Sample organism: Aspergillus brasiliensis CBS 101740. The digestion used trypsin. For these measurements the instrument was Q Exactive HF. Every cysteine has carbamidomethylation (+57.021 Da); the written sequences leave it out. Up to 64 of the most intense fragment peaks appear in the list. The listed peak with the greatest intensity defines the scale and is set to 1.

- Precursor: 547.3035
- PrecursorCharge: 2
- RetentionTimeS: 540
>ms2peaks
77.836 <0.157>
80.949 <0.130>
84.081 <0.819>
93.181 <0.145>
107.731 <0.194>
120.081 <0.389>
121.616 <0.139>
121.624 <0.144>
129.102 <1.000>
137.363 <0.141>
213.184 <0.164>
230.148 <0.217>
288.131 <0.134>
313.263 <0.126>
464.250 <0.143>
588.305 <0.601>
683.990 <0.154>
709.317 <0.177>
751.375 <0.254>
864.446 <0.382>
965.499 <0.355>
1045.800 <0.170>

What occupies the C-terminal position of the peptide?
Arginine (R).

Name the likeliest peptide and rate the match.
KTLYPQTSR
Match confidence: secure

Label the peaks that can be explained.
84.081 (immonium K-NH3), 588.305 (y5), 864.446 (y7), 965.499 (y8), 751.375 (y6), 230.148 (b2)

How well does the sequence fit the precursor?
The calculated m/z is 547.3037, so the error is -0.3 ppm.

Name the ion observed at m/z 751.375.
The peak at m/z 751.375 is the ion y6, which here means the last 6 residues (YPQTSR), charge 1+.

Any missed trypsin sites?
No cut occurred after K1, so the count is 1.